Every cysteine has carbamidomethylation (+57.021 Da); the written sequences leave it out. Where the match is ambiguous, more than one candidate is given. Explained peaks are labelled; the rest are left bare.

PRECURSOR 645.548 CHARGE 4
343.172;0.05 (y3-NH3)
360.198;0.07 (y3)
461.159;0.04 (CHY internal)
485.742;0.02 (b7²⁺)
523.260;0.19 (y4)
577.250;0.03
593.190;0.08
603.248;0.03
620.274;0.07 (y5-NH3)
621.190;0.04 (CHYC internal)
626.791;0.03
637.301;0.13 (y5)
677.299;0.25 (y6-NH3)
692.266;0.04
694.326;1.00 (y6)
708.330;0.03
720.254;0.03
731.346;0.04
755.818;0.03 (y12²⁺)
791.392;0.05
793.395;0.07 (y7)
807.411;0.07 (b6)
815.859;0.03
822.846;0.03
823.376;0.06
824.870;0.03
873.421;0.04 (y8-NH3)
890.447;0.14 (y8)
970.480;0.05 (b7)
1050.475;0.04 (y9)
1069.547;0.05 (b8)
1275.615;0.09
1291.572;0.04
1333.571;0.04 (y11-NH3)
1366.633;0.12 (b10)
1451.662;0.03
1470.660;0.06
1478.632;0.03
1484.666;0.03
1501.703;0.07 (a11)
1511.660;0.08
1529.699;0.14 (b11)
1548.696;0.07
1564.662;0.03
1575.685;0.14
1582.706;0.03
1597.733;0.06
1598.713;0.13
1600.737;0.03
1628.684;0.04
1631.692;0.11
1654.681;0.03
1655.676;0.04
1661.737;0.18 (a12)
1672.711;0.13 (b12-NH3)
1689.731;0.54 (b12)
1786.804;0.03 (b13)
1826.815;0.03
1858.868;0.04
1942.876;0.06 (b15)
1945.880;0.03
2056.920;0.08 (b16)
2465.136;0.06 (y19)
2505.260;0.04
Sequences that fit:
1) NPLRYYYVCHYCPVGNYQGR - confident
Mods: only the fixed ones
Calculated monoisotopic mass: 2578.1634 Da
Matched intensity: 69%
Cleavages seen: 12 of 19
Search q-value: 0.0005
Protein match: Cysteine-rich secretory protein 1 (Crisp1, Q03401)
Neutral mass: 2578.163 Da

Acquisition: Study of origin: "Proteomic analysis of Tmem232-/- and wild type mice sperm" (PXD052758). The origin of the sample is Mus musculus. Conditions of this sample: material: sperm from caudal epididymis; time: 8 weeks old; multiplexed genotypes: Tmem232 knockout and wild type. Digestion of the proteins employed trypsin. Acquisition instrument: timsTOF Pro. Charge deconvolution was applied to those fragments whose charge was readable.